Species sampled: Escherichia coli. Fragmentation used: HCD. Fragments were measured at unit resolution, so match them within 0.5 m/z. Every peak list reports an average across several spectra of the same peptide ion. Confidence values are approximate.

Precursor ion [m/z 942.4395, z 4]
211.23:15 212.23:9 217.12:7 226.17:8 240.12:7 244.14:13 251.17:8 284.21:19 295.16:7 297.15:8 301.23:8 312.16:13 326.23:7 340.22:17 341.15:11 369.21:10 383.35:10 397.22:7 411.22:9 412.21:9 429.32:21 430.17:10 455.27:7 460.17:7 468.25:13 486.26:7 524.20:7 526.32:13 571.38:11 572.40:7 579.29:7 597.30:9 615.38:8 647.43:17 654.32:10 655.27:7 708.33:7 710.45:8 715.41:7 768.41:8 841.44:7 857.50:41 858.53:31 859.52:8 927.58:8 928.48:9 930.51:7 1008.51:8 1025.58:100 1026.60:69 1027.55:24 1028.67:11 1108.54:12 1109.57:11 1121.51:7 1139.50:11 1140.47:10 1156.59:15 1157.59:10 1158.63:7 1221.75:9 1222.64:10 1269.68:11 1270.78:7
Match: ADPLEQGAGDQGLM[+15.9949]FGYATN[+0.9840]ETDVLMPAPITYAHR - highly likely, 90%
Modifications: oxidation on M14 and deamidation on N20; Calculated monoisotopic mass: 3765.7291 Da; Bond coverage: 13 of 34; Species: Escherichia coli
Fragment annotation: b3 = 284.21; y2-NH3 = 295.16; y2 = 312.16; a4 = 369.21; y3 = 383.35; b4 = 397.22; y7++ = 429.32; b5 = 526.32; y5 = 647.43; b6 = 654.32; y7 = 857.50; y8 = 928.48; y9-NH3 = 1008.51; y9 = 1025.58; y9 M+1 = 1026.60; b12-H2O = 1121.51; b12 = 1139.50; y10 = 1156.59; y10 M+1 = 1157.59; y11 = 1269.68; y11 M+1 = 1270.78